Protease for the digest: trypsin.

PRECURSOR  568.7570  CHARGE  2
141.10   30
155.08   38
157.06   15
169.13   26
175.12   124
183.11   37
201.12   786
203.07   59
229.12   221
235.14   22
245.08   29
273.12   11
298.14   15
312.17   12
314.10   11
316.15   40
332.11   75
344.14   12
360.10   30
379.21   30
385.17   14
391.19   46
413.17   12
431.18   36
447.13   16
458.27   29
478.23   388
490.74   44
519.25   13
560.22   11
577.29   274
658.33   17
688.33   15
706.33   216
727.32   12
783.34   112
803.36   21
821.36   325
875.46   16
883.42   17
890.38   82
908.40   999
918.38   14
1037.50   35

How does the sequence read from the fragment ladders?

The precursor sits at m/z 568.7570 with charge 2+, so the neutral mass is 1135.499 Da.

y series, read from the C-terminus, beginning at water plus a proton (19.018):
y1 175.12: +156.10 = R
y3 391.19: +216.07 = possibly D + T, or E + S (order not shown)
y4 478.23: +87.04 = S
y5 577.29: +99.06 = V
y6 706.33: +129.04 = E
y7 821.36: +115.03 = D
y8 908.40: +87.04 = S
Whole peptide (MH+) minus the last y ion: 228.11 = possibly D + L/I, or E + V, or M + P (order not shown)

Starting from a proton (1.007), the b series reads from the N-terminus:
b2 229.12: +228.11 = possibly D + L/I, or E + V, or M + P (order not shown)
b3 316.15: +87.03 = S
b4 431.18: +115.03 = D
b5 560.22: +129.04 = E

Sequence with mass gaps: {228.11}SDEVS{216.07}R.

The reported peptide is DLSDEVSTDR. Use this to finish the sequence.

228.11: DL, 228.111 by calculation
216.07: TD, 216.075 by calculation
Its calculated mass is 1135.499 Da, and the precursor gives 1135.499.

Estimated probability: 99%
Fragment ions: 175.12 (y1), 391.19 (y3), 478.23 (y4), 577.29 (y5), 706.33 (y6), 821.36 (y7), 908.40 (y8), 229.12 (b2), 316.15 (b3), 431.18 (b4), 560.22 (b5), 273.12 (y2-NH3), 688.33 (y6-H2O), 803.36 (y7-H2O), 890.38 (y8-H2O), 298.14 (b3-H2O), 413.17 (b4-H2O), 201.12 (a2), 203.07 (internal-SD), 245.08 (internal-DE), 314.10 (internal-SDE-H2O), 332.11 (internal-SDE), 344.14 (internal-DEV)